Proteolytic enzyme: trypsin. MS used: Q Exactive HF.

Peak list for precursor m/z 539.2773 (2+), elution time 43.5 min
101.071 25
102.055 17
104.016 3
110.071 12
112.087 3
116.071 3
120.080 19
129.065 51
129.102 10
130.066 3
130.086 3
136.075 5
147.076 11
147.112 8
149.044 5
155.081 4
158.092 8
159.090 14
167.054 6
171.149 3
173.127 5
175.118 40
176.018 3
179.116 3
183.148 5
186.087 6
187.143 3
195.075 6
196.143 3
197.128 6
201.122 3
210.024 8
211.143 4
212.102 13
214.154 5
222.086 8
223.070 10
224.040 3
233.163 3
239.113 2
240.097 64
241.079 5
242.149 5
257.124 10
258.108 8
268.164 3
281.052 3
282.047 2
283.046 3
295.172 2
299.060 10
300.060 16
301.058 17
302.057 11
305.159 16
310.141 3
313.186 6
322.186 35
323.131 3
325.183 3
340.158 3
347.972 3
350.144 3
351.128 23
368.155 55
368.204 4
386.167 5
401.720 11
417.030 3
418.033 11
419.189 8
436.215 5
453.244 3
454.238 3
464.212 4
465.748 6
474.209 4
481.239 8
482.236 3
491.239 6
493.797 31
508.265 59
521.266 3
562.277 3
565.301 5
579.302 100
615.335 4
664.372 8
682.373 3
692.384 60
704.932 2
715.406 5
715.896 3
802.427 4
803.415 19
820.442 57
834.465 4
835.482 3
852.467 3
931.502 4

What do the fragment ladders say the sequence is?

For precursor m/z 539.2773 and charge 2+: neutral mass 1076.540 Da.

y ions in order from the C-terminus, measured from water plus a proton (19.018):
y1 175.118: +156.100 = R
y2 322.186: +147.068 = F
y3 508.265: +186.079 = W
y4 579.302: +71.037 = A
y5 692.384: +113.082 = L/I
y6 820.442: +128.058 = Q
From the final y ion to the whole peptide (MH+): 257.11 = possibly A + W, or E + Q

b series from the N-terminal end, starting value H+ (1.007):
b2 258.108: +257.101 = possibly A + W, or E + Q
b3 386.167: +128.059 = Q

The steps fix [gap 257.101]QLAWFR, where a mass stands for residues that they leave open. Each L may be isoleucine.

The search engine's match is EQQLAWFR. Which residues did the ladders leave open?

Gap 257.101 -> EQ (257.101)
The peptide's calculated mass is 1076.540 Da.

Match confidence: high
Annotated peaks: [(101.071, "imm Q"), (102.055, "a1"), (112.087, "imm R-NH3"), (120.080, "imm F"), (158.092, "y1-NH3"), (159.090, "imm W"), (175.118, "y1"), (214.154, "internal QL-CO"), (240.097, "b2-H2O"), (241.079, "b2-NH3"), (242.149, "internal QL"), (257.124, "internal QQ"), (258.108, "b2"), (305.159, "y2-NH3"), (313.186, "internal QLA"), (322.186, "y2"), (368.155, "b3-H2O"), (386.167, "b3"), (481.239, "b4-H2O"), (491.239, "y3-NH3"), (508.265, "y3"), (562.277, "y4-NH3"), (579.302, "y4"), (692.384, "y5"), (803.415, "y6-NH3"), (820.442, "y6")]